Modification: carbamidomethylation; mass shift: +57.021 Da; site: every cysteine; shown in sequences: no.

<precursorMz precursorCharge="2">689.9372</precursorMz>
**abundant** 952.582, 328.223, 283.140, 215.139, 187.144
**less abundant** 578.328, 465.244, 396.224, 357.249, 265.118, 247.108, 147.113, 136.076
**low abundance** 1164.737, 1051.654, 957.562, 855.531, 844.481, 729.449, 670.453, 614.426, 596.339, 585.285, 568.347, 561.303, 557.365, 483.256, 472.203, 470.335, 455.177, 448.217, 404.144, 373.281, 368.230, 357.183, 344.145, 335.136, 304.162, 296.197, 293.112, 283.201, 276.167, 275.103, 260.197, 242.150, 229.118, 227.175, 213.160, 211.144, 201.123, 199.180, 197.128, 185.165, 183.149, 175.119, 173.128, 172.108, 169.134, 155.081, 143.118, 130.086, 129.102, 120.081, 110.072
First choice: TIIVPGQISLPLK
Certainty: 99%
Not ruled out: none
Monoisotopic mass: 1377.8595 Da
Explained intensity: 72%
Precursor neutral mass: 1377.860 Da
Peak labels:
b2: 215.139
a2: 187.144
y9: 952.582
b3: 328.223
internal-PGQ: 283.140
y3: 357.249
internal-PGQI: 396.224
y1: 147.113
internal-PGQISL: 596.339
internal-IV-CO: 185.165
y1-H2O: 129.102
y10: 1051.654
y5: 557.365
y2: 260.197
internal-PGQIS: 483.256
y8: 855.531
y4: 470.335
y11: 1164.737
y1-NH3: 130.086
internal-IS: 201.123
internal-LP: 211.144
internal-QI: 242.150
b2-H2O: 197.128
internal-IV: 213.160
y6: 670.453
internal-LP-CO: 183.149
internal-IS-CO: 173.128
internal-PG: 155.081
internal-II-CO: 199.180
internal-II: 227.175

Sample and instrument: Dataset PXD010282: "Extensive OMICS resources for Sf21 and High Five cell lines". Organisms in this study: Spodoptera frugiperda and Trichoplusia ni. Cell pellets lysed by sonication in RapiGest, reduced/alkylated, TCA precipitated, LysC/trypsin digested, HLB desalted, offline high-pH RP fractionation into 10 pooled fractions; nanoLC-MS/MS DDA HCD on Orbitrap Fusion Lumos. Conditions of this sample: strain: Sf21; material: cells; extract: tryptic peptides, high pH reversed-phase prefractionated; method: MaxQuant Andromeda peak list, HCD FTMS. Protein digestion was performed with trypsin. These are deconvoluted peaks, so an ion of higher charge, the precursor included, can appear at its 1+ m/z.